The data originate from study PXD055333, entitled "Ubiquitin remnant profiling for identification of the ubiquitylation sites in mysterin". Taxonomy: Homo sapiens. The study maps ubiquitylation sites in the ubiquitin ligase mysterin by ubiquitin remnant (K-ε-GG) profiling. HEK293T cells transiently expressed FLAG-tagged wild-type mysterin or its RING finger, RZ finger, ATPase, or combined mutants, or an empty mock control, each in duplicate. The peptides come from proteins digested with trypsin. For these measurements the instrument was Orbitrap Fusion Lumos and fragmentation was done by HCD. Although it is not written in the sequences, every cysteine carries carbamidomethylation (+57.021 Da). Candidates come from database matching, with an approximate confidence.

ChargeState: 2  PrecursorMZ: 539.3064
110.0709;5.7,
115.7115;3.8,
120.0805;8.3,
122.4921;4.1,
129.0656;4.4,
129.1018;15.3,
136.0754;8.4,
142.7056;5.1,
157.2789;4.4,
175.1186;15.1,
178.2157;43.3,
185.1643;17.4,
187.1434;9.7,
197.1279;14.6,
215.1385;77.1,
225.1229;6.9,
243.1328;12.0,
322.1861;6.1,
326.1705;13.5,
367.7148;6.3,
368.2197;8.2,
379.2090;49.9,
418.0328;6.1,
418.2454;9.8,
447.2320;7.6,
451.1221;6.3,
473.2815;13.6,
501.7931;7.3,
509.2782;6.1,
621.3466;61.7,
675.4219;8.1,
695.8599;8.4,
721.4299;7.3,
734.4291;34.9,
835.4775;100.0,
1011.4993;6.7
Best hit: EITLK[GG]GFR (confidence 0.99)
Formula: C48H80N14O14
Calculated mass: 1076.5978 Da
Matched intensity: 66%
Bond coverage: 6 of 7
Observed mass: 1076.598 Da
Order not shown by the fragments: E1-I2
Peak identities: 835.4775 -> y6, 215.1385 -> a2, 621.3466 -> y4, 379.2090 -> y3, 734.4291 -> y5, 175.1186 -> y1, 326.1705 -> b3-H2O, 243.1328 -> b2, 418.2454 -> y6++, 120.0805 -> imm. F, 447.2320 -> internal-K[GG]GF, 225.1229 -> b2-H2O, 367.7148 -> y5++, 322.1861 -> y2